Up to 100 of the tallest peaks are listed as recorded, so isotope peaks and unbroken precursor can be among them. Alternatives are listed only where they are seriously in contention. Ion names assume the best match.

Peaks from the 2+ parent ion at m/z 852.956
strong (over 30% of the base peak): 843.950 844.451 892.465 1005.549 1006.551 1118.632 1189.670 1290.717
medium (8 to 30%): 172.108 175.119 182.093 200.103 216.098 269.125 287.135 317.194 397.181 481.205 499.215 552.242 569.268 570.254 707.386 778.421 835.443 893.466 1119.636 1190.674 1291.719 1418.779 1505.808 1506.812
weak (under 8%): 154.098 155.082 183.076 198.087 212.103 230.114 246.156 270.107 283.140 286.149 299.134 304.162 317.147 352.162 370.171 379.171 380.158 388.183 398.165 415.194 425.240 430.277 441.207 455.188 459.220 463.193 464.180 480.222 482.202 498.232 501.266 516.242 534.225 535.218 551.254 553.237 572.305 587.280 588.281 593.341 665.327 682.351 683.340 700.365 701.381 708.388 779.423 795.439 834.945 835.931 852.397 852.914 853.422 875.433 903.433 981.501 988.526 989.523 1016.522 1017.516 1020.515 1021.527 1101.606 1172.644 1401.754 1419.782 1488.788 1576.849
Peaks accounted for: 175.119 is y1 +R, 246.156 is y2 +A, 317.194 is y3 +A, 430.277 is y4 +I, 593.341 is y5 +Y, 707.386 is y6 +N, 778.421 is y7 +A, 892.465 is y8 +N, 1005.549 is y9 +L, 1118.632 is y10 +I, 1189.670 is y11 +A, 1290.717 is y12 +T, 1418.779 is y13 +Q, 1505.808 is y14 +S, 1576.849 is y15 +A, 200.103 is b2 +QA, 287.135 is b3 +S, 415.194 is b4 +Q, 516.242 is b5 +T, 587.280 is b6 +A, 700.365 is b7 +I, 875.433 is y8-NH3, 988.526 is y9-NH3, 1101.606 is y10-NH3, 1172.644 is y11-NH3, 1401.754 is y13-NH3, 701.381 is y13-NH3^2, 1488.788 is y14-NH3, 182.093 is b2-H2O, 183.076 is b2-NH3, 269.125 is b3-H2O, 270.107 is b3-NH3, 397.181 is b4-H2O, 398.165 is b4-NH3, 498.232 is b5-H2O, 499.215 is b5-NH3, 569.268 is b6-H2O, 570.254 is b6-NH3, 682.351 is b7-H2O, 683.340 is b7-NH3, 795.439 is b8-H2O, 981.501 is b10-NH3, 172.108 is a2, 843.950 is precursor-H2O^2, 198.087 is int(SQ-H2O), 212.103 is int(QT-H2O), 216.098 is int(SQ), 230.114 is int(QT), 299.134 is int(SQT-H2O), 317.147 is int(SQT), 388.183 is int(ASQT), 463.193 is int(NANY), 588.281 is b6 M+1, 708.388 is y6 M+1, 779.423 is y7 M+1, 844.451 is precursor-H2O^2 M+1, 893.466 is y8 M+1, 989.523 is y9-NH3 M+1, 1006.551 is y9 M+1, 1119.636 is y10 M+1, 1190.674 is y11 M+1, 1291.719 is y12 M+1, 1419.782 is y13 M+1, 1506.812 is y14 M+1
Rank 1: QASQTAILNANYIAAR (confident)
Modified residues: none
Chemical formula: C73H121N23O24
Share of listed intensity explained: 83%
Cleavages seen: 15 of 15
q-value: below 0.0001
Species: Photorhabdus laumondii

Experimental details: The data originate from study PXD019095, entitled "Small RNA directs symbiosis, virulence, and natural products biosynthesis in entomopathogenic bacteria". The specimen is from Photorhabdus laumondii. Digestion enzyme: trypsin. MS used: Q Exactive.